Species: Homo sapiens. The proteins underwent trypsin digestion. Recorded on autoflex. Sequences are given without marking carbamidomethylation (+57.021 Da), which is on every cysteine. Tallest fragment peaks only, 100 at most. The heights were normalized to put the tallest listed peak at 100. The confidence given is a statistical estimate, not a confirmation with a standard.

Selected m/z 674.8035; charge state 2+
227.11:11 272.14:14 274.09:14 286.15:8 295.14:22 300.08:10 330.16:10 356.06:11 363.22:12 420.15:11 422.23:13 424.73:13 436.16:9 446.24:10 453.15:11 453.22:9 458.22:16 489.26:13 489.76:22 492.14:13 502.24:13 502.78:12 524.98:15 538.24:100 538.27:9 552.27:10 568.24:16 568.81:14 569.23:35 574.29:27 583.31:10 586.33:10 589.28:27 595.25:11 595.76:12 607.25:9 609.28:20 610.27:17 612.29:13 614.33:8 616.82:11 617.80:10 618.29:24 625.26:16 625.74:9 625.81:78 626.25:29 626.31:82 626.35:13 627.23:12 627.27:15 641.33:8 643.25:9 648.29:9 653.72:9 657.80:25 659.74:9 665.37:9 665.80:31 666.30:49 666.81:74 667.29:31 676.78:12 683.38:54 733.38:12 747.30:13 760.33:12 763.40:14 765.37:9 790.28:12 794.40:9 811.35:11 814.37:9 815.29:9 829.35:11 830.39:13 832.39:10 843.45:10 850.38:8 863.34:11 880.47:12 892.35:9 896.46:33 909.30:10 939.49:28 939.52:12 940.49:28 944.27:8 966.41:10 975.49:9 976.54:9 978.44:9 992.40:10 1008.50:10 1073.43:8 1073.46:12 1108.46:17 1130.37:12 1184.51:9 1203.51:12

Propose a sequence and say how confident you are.
ERS[+79.9663]PPLSPEEK
Reliability: probable, 95%

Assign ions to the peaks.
[(626.31, "precursor-H3PO4++ iso1"), (625.81, "precursor-H3PO4++"), (666.81, "precursor-NH3++ iso1"), (666.30, "precursor-NH3++"), (896.46, "y(8)"), (665.80, "precursor-H2O++"), (589.28, "y(5)"), (295.14, "y(5)++"), (610.27, "y(10)++"), (502.24, "y(4)"), (760.33, "b(6)"), (1073.46, "b(9)"), (453.15, "b(3)"), (829.35, "b(7)-H2O"), (1184.51, "b(10)-H2O"), (975.49, "b(9)-H3PO4"), (286.15, "b(2)")]

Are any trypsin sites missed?
Missed cleavages: 1; C-terminal to R2.

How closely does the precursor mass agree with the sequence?
Calculated m/z 674.8109 implies an error of -10.9 ppm.

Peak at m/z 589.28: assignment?
m/z 589.28, ion y(5), the last 5 residues (SPEEK), charge 1+.

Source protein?
Jouberin (AHI1, Q8N157), residues 1121 to 1131.